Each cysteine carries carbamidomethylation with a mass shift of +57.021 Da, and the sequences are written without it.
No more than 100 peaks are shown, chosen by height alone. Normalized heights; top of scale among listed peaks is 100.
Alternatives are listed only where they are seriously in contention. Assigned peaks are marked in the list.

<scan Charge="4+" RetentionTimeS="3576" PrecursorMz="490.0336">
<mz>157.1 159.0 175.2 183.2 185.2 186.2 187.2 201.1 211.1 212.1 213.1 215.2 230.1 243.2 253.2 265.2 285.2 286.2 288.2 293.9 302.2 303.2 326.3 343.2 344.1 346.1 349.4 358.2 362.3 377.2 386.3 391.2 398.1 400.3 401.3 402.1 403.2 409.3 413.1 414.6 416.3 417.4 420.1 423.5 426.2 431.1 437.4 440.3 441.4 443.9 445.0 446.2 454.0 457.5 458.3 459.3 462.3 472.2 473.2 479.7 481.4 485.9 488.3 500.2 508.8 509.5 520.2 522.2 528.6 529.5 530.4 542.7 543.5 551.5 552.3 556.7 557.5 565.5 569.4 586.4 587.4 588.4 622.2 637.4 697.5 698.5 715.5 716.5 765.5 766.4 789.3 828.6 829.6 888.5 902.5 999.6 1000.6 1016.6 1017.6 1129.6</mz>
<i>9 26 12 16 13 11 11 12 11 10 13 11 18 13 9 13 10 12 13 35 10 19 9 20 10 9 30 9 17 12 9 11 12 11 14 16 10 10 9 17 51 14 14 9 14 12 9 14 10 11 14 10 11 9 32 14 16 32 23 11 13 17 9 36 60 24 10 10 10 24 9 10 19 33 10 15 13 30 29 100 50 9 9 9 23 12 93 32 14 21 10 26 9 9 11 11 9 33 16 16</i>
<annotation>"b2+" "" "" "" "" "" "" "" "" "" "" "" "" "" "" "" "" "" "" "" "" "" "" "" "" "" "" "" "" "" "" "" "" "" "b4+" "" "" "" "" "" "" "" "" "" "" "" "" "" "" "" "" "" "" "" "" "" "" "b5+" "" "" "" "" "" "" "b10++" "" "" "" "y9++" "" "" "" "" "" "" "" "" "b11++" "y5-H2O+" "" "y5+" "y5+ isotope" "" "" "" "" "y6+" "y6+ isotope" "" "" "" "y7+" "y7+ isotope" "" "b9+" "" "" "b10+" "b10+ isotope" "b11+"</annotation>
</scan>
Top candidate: GVLMAGLYPNLIQVRQGK
Confidence: high, 99%
Elemental formula: C88H149N25O23S | Precursor error: +3.8 ppm | Intensity explained: 27% | Order taken from the database: G1-V2, L3-M4, G6-P9, V14-K18

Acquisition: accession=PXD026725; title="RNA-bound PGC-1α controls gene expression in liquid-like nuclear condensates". In terms of species, the sample is from Mus musculus. Digested with trypsin. Fragments were measured at unit resolution, so match them within 0.5 m/z.